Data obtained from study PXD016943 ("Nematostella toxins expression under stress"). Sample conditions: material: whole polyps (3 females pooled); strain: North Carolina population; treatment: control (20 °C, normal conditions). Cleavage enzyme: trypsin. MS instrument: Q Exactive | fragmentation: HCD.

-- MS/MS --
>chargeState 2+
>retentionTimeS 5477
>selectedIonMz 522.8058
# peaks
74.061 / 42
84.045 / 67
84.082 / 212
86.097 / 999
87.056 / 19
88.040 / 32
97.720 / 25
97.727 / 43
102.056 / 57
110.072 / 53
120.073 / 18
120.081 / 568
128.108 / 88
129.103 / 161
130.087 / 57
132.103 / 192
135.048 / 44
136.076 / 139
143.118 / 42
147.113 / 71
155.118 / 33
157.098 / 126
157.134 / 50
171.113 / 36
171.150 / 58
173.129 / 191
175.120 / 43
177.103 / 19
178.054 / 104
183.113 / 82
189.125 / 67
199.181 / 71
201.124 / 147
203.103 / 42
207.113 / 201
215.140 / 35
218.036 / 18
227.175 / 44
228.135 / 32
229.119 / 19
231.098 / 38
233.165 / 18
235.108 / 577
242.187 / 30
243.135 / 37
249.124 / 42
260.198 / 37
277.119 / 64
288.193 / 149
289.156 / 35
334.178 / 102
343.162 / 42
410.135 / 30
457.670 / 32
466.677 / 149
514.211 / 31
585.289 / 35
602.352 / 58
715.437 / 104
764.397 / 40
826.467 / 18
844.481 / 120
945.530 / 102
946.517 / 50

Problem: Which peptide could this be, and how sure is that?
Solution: VTELDNLLK
ID confidence: 99%
Other contenders: none found

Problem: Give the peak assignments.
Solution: 74.061 [immonium T]; 84.045 [immonium E-H2O]; 84.082 [immonium K-NH3]; 86.097 [immonium L/I]; 87.056 [immonium N]; 88.040 [immonium D]; 102.056 [immonium E]; 129.103 [y1-H2O]; 130.087 [y1-NH3]; 147.113 [y1]; 173.129 [a2]; 183.113 [b2-H2O]; 201.124 [b2]; 242.187 [y2-H2O]; 260.198 [y2]; 343.162 [internal LDN]; 602.352 [y5]; 715.437 [y6]; 826.467 [y7-H2O]; 844.481 [y7]; 945.530 [y8]

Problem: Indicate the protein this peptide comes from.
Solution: Proteasome activator complex subunit 3 (NEMVEDRAFT_v1g180943, A7RQX5), residues 29 to 37.

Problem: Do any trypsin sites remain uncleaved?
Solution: It has none.